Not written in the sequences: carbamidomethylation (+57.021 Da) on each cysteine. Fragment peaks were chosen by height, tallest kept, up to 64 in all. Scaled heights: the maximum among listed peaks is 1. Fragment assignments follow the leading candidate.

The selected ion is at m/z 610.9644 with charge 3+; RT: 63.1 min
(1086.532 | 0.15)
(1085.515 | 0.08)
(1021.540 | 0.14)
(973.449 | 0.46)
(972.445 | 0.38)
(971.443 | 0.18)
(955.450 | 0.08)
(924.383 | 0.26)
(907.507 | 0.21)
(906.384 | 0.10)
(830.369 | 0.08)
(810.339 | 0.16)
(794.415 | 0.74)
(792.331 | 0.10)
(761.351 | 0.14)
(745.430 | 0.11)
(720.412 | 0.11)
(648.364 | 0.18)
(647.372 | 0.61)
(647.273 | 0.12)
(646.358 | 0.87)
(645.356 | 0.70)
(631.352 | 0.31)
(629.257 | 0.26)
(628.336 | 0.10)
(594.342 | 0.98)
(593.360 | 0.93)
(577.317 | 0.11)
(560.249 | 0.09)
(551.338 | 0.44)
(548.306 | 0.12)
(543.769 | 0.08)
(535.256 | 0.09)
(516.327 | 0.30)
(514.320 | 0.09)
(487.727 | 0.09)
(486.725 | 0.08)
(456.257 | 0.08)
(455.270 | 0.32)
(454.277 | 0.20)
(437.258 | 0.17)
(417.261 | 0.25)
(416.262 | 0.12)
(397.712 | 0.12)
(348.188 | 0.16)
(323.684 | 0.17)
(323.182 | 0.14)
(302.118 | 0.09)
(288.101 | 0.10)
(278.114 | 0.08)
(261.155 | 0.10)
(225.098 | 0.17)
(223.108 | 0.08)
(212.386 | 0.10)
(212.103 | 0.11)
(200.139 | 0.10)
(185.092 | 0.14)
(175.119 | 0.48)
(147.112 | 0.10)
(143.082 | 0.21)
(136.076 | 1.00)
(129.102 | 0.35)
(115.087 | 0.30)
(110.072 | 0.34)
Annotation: 110.07 [H immonium], 136.08 [Y immonium], 175.12 [y1], 225.10 [b2], 397.71 [y6^2], 417.26 [y3], 516.33 [y4], 560.25 [b5], 629.26 [b6-H2O], 631.35 [y5], 647.27 [b6], 792.33 [b7-H2O], 794.42 [y6], 810.34 [b7], 906.38 [b8-H2O], 907.51 [y7], 924.38 [b8], 1021.54 [y8]
Rank 1: HSYTASYNIYDVNKR, probability 99%
PTMs: none
Calculated mass: 1829.8697 Da
Bonds covered: 10 of 14
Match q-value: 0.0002
Protein: Dipeptidyl peptidase 4 (Dpp4, P28843)
Position in protein: 120-134
Species: Mus musculus
Measured neutral mass: 1829.871 Da
Residues the ladder does not order: H1-S2, Y3-A5, N13-K14

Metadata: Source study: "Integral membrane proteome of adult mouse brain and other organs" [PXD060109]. The sample derives from Mus musculus. Recorded for this sample: genotype: wild type; material: heart; extract: integral membrane fraction (carbonate-extracted); time: adult. The proteins were cleaved with trypsin.